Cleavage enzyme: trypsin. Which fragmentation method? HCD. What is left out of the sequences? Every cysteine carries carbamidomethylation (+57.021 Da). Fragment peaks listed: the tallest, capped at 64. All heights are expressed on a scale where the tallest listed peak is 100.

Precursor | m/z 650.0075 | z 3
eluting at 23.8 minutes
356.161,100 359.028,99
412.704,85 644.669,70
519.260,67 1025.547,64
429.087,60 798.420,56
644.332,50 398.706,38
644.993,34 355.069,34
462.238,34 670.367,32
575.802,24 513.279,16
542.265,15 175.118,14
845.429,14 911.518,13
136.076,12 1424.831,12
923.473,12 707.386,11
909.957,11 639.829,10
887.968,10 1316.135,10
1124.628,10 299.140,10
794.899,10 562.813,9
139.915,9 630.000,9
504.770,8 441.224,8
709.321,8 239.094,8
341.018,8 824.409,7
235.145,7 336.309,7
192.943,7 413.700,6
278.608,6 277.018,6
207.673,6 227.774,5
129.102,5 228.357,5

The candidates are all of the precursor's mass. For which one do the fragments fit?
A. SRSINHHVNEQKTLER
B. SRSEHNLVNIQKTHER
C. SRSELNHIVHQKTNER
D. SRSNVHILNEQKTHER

The peptide is SRSEHNLVNIQKTHER (B). Ion types: b and y; matched: 1 for A, 19 for B, 6 for C and 7 for D.

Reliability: almost certain, 99%
Ion assignments: 175.118: y1, 299.140: b5(2+), 356.161: b6(2+), 412.704: b7(2+), 441.224: y3, 462.238: b8(2+), 504.770: y8-17(2+), 513.279: y8(2+), 519.260: b9(2+), 542.265: y4, 562.813: y9(2+), 575.802: b10(2+), 639.829: b11(2+), 644.332: p-17(3+), 644.669: p-17(3+) isotope, 670.367: y5, 798.420: y6, 824.409: b7, 911.518: y7, 923.473: b8, 1025.547: y8, 1124.628: y9